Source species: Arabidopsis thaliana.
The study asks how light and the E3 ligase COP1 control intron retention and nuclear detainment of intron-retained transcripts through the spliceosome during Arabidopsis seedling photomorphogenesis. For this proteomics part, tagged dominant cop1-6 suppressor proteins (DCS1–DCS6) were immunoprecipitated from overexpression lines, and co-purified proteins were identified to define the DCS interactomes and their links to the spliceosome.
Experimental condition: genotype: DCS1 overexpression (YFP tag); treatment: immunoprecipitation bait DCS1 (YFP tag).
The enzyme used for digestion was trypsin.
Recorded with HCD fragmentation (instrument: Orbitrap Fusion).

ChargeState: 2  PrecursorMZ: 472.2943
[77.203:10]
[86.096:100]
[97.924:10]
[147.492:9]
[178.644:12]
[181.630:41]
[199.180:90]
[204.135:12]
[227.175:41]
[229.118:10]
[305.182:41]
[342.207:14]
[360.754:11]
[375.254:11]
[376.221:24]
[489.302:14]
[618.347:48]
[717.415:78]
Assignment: LLVELATGK
Reliability: 0.99
Other possibilities: none in contention
PTMs: none | Calculated mass: 942.5750 Da | Mass error: -1.0 ppm | Matched intensity: 79% | Backbone bonds with an ion: 6 of 8 | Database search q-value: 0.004 | From protein: (thale cress) hypothetical protein (At3g12345, A0A384KES6) | Precursor neutral mass: 942.574 Da | Order not fixed by the main ion series: G8-K9
Matched peaks: 86.096 imm(L/I), 199.180 a2, 204.135 y2, 227.175 b2, 229.118 internal VE, 305.182 y3, 376.221 y4, 489.302 y5, 618.347 y6, 717.415 y7